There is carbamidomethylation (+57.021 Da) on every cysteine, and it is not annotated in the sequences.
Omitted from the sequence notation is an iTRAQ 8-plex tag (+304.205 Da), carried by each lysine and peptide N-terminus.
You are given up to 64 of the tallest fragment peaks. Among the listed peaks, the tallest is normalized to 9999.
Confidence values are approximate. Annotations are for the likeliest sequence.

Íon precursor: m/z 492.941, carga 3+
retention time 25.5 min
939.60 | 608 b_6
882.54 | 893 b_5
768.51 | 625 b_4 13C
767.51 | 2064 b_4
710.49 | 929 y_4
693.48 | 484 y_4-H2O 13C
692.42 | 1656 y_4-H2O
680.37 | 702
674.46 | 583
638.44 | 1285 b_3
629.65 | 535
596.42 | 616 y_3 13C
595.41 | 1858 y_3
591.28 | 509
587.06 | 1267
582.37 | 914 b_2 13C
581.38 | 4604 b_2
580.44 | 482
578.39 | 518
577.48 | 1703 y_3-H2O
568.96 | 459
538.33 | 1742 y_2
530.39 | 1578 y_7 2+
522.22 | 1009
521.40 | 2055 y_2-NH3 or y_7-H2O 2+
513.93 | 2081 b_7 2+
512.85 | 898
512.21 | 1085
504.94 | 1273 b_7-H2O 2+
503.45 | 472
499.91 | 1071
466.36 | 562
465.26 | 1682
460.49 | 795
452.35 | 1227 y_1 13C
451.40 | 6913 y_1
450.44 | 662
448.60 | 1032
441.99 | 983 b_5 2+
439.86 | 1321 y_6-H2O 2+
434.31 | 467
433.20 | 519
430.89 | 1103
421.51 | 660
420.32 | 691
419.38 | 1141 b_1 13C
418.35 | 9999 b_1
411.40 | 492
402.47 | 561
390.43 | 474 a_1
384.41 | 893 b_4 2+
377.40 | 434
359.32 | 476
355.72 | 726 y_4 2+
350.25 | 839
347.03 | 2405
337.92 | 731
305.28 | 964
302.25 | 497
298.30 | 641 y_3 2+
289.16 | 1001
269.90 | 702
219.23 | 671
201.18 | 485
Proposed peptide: IYGEN[Deamidated]GSK (high)
PTMs: deamidation on N5
Monoisotopic mass: 1475.8081 Da
Explained intensity: 65%
Backbone bonds with an ion: 7 of 7
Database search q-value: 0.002
Observed mass: 1475.801 Da
Residues the ladder does not order: none

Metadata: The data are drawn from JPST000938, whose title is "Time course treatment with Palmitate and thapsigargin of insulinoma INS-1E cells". Taxonomy: Rattus rattus. Sample conditions: material: INS-1E insulinoma cells; strain: INS-1E. The sample was digested using trypsin. Fragmentation by CID; spectra measured on LTQ Orbitrap Velos. Fragments were measured at unit resolution, so match them within 0.5 m/z.